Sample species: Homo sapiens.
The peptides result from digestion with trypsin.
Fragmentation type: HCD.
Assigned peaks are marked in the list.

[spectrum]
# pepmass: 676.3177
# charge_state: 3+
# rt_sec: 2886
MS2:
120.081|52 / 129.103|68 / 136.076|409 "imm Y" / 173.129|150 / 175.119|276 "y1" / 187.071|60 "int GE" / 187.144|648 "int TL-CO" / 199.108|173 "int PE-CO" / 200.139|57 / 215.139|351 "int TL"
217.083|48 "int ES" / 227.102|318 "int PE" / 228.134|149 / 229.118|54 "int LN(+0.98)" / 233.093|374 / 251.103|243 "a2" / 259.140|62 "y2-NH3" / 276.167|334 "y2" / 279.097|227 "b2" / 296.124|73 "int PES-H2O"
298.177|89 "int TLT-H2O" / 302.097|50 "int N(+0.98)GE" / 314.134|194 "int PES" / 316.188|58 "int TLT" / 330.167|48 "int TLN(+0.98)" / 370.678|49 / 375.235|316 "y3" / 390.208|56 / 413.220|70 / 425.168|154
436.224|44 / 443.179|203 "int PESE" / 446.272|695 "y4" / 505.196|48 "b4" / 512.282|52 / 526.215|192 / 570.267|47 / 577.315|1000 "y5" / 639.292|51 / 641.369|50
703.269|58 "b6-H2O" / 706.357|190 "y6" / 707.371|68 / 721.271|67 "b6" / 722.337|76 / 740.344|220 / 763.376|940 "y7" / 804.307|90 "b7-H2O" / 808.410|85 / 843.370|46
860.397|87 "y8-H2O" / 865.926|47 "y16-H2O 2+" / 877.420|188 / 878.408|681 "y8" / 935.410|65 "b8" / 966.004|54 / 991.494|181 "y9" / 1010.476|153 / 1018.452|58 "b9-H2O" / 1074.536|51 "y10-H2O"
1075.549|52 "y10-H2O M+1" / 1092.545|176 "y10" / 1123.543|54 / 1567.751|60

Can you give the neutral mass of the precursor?
The expression (m/z − 1.00728) × 3 evaluates to 2025.931 Da.

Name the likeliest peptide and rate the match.
YDPESETLTLN(+0.98)GEMAVTR
Reliability: 90%

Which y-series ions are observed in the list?
y1, y2, y3, y4, y5, y6, y7, y8, y9 and y10.

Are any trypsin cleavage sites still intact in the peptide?
No missed cleavages.